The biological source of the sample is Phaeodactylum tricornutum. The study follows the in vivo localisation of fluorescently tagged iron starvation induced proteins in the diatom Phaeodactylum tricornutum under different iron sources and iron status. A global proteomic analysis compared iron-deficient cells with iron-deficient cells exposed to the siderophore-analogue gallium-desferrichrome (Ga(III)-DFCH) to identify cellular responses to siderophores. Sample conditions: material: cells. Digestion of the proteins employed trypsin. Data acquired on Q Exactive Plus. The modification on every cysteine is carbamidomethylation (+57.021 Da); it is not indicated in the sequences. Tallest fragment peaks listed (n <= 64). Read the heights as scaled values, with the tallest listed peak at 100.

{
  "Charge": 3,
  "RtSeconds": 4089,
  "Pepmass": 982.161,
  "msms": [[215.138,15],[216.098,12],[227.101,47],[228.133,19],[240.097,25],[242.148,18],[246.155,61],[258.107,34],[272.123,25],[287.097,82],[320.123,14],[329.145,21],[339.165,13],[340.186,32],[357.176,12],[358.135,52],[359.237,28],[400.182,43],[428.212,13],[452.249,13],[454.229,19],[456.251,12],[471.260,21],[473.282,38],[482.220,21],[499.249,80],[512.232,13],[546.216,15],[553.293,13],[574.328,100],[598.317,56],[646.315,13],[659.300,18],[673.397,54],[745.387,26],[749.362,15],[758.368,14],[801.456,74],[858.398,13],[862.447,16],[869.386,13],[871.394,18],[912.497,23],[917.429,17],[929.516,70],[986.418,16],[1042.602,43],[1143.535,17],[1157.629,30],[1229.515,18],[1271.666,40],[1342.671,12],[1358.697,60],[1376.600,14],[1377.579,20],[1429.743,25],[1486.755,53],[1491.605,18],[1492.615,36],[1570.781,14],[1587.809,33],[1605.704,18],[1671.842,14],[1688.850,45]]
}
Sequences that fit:
  AAEQVVFGDPEITTGASNDLQQVTNIAR (0.99)
Modifications: none | Formula: C125H202N36O46 | Theoretical neutral mass: 2943.4574 Da | Explained intensity: 73% | Bond coverage: 22 of 27 | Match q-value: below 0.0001 | Protein's organism: Phaeodactylum tricornutum
Peak annotations: 574.328 y5, 499.249 b5, 801.456 y7, 929.516 y8, 246.155 y2, 1358.697 y12, 598.317 b6, 673.397 y6, 1486.755 y14, 227.101 internal-PE, 1688.850 y16, 400.182 b4, 1042.602 y9, 1271.666 y11, 473.282 y4, 258.107 internal-EQ, 1587.809 y15, 340.186 internal-PEI, 1157.629 y10, 359.237 y3, 745.387 b7, 240.097 internal-EQ-18, 1429.743 y13, 272.123 b3, 912.497 y8-17, 482.220 b5-17, 329.145 internal-AEQ, 228.133 internal-QV, 242.148 internal-LQ, 917.429 b9, 1143.535 b11, 215.138 internal-IT, 1671.842 y16-17, 320.123 internal-FGD, 1570.781 y15-17, 339.165 internal-EQV-18, 428.212 internal-AEQV, 357.176 internal-EQV, 456.251 y4-17, 216.098 internal-TN